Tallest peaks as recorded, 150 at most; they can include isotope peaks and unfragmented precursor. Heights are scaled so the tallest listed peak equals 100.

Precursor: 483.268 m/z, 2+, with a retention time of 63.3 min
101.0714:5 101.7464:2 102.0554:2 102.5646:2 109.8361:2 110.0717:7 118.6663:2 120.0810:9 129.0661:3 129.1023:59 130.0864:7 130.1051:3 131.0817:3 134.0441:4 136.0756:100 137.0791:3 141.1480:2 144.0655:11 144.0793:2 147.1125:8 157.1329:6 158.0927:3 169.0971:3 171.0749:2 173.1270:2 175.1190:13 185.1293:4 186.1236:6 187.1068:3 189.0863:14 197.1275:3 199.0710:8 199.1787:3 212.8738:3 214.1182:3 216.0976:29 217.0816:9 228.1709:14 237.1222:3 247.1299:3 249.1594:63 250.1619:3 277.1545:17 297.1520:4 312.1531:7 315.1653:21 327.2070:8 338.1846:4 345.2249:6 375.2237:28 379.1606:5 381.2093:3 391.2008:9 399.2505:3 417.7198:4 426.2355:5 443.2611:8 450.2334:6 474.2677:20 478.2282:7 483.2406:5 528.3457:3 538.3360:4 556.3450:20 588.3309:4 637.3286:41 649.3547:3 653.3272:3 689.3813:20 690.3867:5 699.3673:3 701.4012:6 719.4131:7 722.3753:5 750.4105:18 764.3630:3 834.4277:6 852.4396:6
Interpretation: IYTNVKID (confidence 99%)
Intensity explained: 44%
Bonds covered: 6 of 7
From protein: Transmembrane 9 superfamily member 3 (Tm9sf3, Q9ET30)
Residues: 580-587
Observed mass: 964.521 Da
Marked peaks: y1 at 134.0441, immonium Y at 136.0756, immonium Y isotope at 137.0791, y2 at 247.1299, a2 at 249.1594, a2 isotope at 250.1619, b2 at 277.1545, int(TNV) at 315.1653, y3 at 375.2237, int(YTN) at 379.1606, y7-H2O²⁺ at 417.7198, int(TNVK) at 443.2611, precursor-H2O²⁺ at 474.2677, int(YTNV) at 478.2282, y5 at 588.3309, y6 at 689.3813, y6 isotope at 690.3867, b6-H2O at 701.4012, b6 at 719.4131, y7-H2O at 834.4277, y7 at 852.4396

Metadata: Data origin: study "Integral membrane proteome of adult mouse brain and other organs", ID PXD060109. The sample derives from Mus musculus. Sample details: genotype: wild type; material: spleen; extract: integral membrane fraction (carbonate-extracted); time: adult. Proteins were subjected to digestion with trypsin.